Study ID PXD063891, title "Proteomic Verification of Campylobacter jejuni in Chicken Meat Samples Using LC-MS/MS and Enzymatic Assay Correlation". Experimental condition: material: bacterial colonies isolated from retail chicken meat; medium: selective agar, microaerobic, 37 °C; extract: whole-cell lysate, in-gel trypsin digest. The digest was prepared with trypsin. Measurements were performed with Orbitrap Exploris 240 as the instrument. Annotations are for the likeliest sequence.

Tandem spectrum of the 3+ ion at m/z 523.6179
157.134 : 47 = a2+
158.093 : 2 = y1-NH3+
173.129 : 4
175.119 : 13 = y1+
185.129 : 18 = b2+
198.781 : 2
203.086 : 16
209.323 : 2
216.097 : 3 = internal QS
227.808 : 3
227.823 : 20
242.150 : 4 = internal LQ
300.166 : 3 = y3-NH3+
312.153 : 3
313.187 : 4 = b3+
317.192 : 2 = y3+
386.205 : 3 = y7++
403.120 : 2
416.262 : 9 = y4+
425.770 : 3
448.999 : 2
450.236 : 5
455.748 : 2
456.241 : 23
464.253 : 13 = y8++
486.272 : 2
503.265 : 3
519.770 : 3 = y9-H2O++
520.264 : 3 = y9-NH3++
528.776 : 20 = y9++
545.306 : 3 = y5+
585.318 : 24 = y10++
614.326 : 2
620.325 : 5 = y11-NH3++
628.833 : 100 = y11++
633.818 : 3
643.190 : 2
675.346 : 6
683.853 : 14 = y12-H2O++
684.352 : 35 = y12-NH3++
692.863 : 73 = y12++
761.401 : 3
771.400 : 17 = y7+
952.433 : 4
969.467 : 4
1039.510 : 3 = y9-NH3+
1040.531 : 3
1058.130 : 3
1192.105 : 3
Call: ALQSLERPEEVAAR
Conf.: 99%
Modified residues: none | Formula: C66H113N21O23 | Monoisotopic mass: 1567.8318 Da | Error: +0.0 ppm | Explained intensity: 77% | Backbone bonds with an ion: 10 of 13 | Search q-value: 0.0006 | Precursor neutral mass: 1567.832 Da